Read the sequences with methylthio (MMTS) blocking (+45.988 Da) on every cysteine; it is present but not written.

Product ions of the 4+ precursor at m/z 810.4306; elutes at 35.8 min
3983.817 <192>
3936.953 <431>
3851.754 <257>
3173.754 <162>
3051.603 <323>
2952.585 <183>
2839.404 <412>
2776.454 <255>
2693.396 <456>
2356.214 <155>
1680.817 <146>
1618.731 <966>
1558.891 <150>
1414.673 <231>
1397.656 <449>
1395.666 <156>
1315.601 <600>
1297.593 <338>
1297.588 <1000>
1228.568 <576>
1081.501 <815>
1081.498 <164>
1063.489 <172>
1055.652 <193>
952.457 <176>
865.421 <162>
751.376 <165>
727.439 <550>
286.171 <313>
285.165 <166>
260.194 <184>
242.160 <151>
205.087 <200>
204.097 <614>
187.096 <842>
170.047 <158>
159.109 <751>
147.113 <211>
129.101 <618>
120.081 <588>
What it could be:
1. SVVLM(ox)SHLGRPDGSPMPDKYSLKPVAAELK	0.25
2. SVVLMSHLGRPDGSPM(ox)PDKYSLKPVAAELK	0.10
Positional isomers that this scan does not fully resolve.
Precursor neutral mass: 3237.693 Da
Ion assignments (first sequence):
129.10 → y1-H2O
727.44 → y7
2693.40 → y25
286.17 → b3
2776.45 → y26-CH4SO
147.11 → y1
1055.65 → y10
260.19 → y2
2356.21 → y22
1558.89 → y14
1680.82 → b16

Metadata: organism=Acipenser baerii. The digestion used trypsin. Spectra from Orbitrap Exploris 480.